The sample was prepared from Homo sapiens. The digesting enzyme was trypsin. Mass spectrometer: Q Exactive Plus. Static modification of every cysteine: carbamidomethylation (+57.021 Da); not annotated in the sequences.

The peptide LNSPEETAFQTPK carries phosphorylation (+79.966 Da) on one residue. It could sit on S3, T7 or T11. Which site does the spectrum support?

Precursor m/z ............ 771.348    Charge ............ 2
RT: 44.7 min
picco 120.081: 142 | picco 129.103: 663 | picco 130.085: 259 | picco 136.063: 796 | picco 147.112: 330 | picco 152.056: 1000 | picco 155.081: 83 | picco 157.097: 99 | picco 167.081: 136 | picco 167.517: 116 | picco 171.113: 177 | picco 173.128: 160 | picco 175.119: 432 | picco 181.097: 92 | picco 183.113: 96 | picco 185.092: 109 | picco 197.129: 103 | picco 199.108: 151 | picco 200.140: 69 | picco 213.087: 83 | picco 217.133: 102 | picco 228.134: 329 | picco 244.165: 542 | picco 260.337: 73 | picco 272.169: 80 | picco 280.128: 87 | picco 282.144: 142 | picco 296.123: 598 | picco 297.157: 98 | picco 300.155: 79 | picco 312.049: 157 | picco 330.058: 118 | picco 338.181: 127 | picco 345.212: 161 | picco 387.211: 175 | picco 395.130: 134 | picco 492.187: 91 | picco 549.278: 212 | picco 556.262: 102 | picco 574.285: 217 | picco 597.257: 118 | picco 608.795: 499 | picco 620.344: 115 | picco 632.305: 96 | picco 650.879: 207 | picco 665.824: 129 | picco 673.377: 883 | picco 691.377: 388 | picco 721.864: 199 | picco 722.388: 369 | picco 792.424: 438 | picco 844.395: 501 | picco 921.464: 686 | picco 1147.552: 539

Localized to S3: LNS[Phospho]PEETAFQTPK. The signal assigned to y7 at 792.424, y8 at 921.464 and y10 at 1147.552 is compatible with S3 and not with T7. Compatible with y7 at 792.424, y8 at 921.464 and y10 at 1147.552: S3. Not compatible: T11.

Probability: 0.99
Matched peaks: {"120.08": "imm. F", "129.10": "y1-H2O", "130.09": "y1-NH3", "147.11": "y1", "171.11": "int. TP-CO", "181.10": "int. TP-H2O", "199.11": "int. TP", "200.14": "a2", "228.13": "b2", "244.17": "y2", "297.16": "b3-H3PO4", "345.21": "y3", "395.13": "b3", "492.19": "b4", "574.29": "y10 2+", "608.80": "y11-H3PO4 2+", "620.34": "y5", "691.38": "y6", "792.42": "y7", "921.46": "y8", "1147.55": "y10"}